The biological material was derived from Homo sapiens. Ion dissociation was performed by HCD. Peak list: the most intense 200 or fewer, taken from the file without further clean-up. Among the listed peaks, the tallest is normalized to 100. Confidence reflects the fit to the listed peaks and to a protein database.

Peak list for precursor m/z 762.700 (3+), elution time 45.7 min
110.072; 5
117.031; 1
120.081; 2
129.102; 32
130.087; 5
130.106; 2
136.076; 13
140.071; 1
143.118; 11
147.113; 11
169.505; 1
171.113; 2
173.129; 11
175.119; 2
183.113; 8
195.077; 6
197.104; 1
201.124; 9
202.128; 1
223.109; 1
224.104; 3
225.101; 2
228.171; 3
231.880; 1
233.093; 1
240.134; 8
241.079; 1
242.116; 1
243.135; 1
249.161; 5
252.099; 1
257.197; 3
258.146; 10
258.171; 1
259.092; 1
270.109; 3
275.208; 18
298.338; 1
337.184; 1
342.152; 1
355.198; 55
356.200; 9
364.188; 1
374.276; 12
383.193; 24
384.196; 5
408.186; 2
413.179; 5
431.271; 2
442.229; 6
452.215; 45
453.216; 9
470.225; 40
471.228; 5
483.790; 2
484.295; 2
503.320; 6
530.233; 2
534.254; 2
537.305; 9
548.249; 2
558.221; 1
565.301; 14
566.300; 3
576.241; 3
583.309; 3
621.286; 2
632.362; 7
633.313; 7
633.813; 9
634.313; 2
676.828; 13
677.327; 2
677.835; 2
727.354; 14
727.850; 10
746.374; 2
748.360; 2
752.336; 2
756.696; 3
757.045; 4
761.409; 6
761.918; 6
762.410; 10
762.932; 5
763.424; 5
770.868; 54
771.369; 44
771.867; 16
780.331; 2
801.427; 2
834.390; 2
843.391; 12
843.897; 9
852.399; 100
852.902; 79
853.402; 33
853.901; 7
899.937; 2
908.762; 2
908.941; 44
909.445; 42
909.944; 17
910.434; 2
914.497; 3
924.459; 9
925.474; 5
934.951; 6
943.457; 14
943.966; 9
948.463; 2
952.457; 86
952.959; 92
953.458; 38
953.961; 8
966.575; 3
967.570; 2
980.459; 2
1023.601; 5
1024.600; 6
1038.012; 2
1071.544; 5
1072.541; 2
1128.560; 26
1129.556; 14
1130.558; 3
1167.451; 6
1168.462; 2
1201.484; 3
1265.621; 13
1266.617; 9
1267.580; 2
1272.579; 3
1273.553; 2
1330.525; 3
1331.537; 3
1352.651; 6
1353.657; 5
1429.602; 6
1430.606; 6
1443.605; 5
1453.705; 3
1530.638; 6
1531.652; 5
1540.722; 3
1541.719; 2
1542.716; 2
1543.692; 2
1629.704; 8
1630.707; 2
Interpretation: [Gln->pyro-Glu]-QTGLSLYSTSHGFYEEEVKK
Confidence: 90%
Other contenders: nothing close
Calculated monoisotopic mass: 2285.0852 Da | Intensity explained: 86% | Taxon: Homo sapiens | Measured neutral mass: 2285.078 Da | Order taken from the database: Q1-G3, F13-E15
Labelled peaks:
y(14) 2+: 852.399
y(16) 2+ M+1: 952.959
y(16) 2+: 952.457
y(14) 2+ M+1: 852.902
a(4): 355.198
y(13) 2+: 770.868
b(5)-H2O: 452.215
y(13) 2+ M+1: 771.369
y(15) 2+: 908.941
y(15) 2+ M+1: 909.445
b(5): 470.225
y(16) 2+ M+2: 953.458
y(14) 2+ M+2: 853.402
y(1)-H2O: 129.102
y(9): 1128.560
b(4): 383.193
y(2): 275.208
y(15) 2+ M+2: 909.944
y(13) 2+ M+2: 771.867
y(9) M+1: 1129.556
y(16)-H2O 2+: 943.457
y(12) 2+: 727.354
b(6)-H2O: 565.301
y(10): 1265.621
Imm-Y: 136.076
y(11) 2+: 676.828
y(3): 374.276
y(14)-H2O 2+: 843.391
int GL-CO: 143.118
y(1): 147.113
int LS-CO: 173.129
int GLS: 258.146
y(12) 2+ M+1: 727.850
int LS: 201.124
y(16)-H2O 2+ M+1: 943.966
b(5)-H2O M+1: 453.216
y(10) M+1: 1266.617
y(14)-H2O 2+ M+1: 843.897
y(10) 2+ M+1: 633.813
a(4) M+1: 356.200
y(16) 2+ M+3: 953.961
int GLS-H2O: 240.134
int LS-H2O: 183.113
y(10) 2+: 633.313
y(14) 2+ M+3: 853.901
y(5): 632.362
y(4): 503.320
a(5): 442.229
b(2)-H2O: 195.077
y(11): 1352.651
b(4) M+1: 384.196
b(5) M+1: 471.228
y(11) M+1: 1353.657
Imm-H: 110.072
y(1)-NH3: 130.087
int STSH: 413.179
y(8): 1071.544
int VK: 228.171
y(2)-H2O: 257.197
b(6)-H2O M+1: 566.300
y(9) M+2: 1130.558
y(12): 1453.705
b(6): 583.309
parent-H2O 3+: 756.696
b(3): 270.109
y(13): 1540.722
y(15)-H2O 2+: 899.937
b(7): 746.374
y(13) M+2: 1542.716
Imm-F: 120.081
y(1)-H2O M+1: 130.106
y(8) M+1: 1072.541
y(13) M+1: 1541.719
y(11) 2+ M+1: 677.327
y(11) 2+ M+2: 677.835
int GL: 171.113
y(10) 2+ M+2: 634.313
int SLY: 364.188
b(3)-H2O: 252.099
a(3): 242.116
int EE: 259.092
int LS M+1: 202.128